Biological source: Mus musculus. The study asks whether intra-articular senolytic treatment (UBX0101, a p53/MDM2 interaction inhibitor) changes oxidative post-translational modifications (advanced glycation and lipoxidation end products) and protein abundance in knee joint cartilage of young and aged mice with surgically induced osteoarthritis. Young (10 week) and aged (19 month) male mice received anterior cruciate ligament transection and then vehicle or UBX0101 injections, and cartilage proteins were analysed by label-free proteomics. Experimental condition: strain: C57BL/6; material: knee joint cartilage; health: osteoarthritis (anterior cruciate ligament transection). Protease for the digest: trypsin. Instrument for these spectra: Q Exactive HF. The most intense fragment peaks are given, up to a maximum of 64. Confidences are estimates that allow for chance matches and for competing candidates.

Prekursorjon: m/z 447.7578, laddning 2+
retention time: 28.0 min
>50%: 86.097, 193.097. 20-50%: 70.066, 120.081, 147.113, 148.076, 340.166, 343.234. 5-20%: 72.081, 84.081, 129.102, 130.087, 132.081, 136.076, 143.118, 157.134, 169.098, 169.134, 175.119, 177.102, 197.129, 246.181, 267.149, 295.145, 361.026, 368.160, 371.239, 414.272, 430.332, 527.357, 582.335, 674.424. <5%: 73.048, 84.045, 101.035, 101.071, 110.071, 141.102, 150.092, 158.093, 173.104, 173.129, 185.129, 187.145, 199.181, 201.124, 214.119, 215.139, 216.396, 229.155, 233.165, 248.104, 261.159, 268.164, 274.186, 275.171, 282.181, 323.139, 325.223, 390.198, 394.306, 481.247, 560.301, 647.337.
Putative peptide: [+57.0215]-YFIAPVK
How sure: 90%
Could also be: none close
PTMs: carbamidomethylation on the N-terminus
Backbone bonds with an ion: 6 of 6
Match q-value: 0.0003
From protein: Laminin subunit gamma-1 (Lamc1, P02468)
Position in protein: 556-562
Stretches of unproven order: none
Fragment matches: 193.097 is a(1) | 86.097 is imm. L/I | 120.081 is imm. F | 343.234 is y(3) | 147.113 is y(1) | 340.166 is a(2) | 70.066 is imm. P | 414.272 is y(4) | 129.102 is y(1)-H2O | 136.076 is imm. Y | 169.134 is int(PV-CO) | 527.357 is y(5) | 72.081 is imm. V | 130.087 is y(1)-NH3 | 197.129 is int(PV) | 84.081 is imm. K-NH3 | 368.160 is b(2) | 157.134 is int(IA-CO) | 246.181 is y(2) | 674.424 is y(6) | 169.098 is int(AP) | 481.247 is b(3) | 233.165 is int(FI-CO) | 261.159 is int(FI) | 141.102 is int(AP-CO) | 268.164 is int(APV) | 185.129 is int(IA) | 282.181 is int(IAP) | 325.223 is y(3)-H2O | 229.155 is y(2)-NH3